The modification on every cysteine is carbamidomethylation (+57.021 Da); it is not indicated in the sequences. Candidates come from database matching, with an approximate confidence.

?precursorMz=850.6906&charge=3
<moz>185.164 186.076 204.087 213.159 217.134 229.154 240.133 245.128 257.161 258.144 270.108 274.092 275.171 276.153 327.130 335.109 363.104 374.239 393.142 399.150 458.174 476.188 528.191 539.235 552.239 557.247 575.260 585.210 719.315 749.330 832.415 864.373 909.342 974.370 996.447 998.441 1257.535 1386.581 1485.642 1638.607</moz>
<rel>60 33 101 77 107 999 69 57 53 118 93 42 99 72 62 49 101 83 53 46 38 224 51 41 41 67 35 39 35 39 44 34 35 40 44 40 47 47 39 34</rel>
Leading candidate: FPPQNDHNHMCMEGPGDEEVPL [toss-up]
Neutral mass: 2549.050 Da
Labelled peaks: a2 at 217.134; y2 at 229.154; b2 at 245.128; int(PGD) at 270.108; int(GPGD) at 327.130; int(PGDE) at 399.150; int(PGDEE) at 528.191; int(PPQND) at 552.239; b17-NH3 2+ at 974.370; b13 at 1638.607

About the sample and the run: The sample is from Homo sapiens. Protease used: trypsin. Acquisition details: instrument Q Exactive, fragmentation HCD.